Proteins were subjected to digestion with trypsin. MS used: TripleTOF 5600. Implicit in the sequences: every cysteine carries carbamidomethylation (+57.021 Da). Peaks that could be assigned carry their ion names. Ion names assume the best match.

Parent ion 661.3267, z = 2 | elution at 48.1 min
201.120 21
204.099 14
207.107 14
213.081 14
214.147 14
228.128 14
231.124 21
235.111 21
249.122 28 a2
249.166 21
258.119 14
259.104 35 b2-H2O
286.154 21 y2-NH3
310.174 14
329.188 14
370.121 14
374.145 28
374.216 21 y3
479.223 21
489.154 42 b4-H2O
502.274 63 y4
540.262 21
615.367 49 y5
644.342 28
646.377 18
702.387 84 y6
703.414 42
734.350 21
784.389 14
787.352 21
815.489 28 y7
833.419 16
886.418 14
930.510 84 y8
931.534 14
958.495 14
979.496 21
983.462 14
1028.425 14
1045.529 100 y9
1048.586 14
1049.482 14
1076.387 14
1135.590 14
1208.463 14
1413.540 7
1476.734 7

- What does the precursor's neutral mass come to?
  1320.639 Da, which is the difference m/z − 1.00728 multiplied by 2.

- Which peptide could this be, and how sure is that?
  EFDDLSLQAQR 0.99

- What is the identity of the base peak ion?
  At m/z 1045.529: y9, corresponding to the last 9 residues (DDLSLQAQR), charge 1+.

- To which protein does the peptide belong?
  Calcium-transporting ATPase (GSONMT00076932001, A0A060WPW8), residues 530 to 540.

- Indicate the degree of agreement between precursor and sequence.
  Using the theoretical m/z of 661.3228, one obtains an error of +5.9 ppm.

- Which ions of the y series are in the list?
  y3, y4, y5, y6, y7, y8 and y9.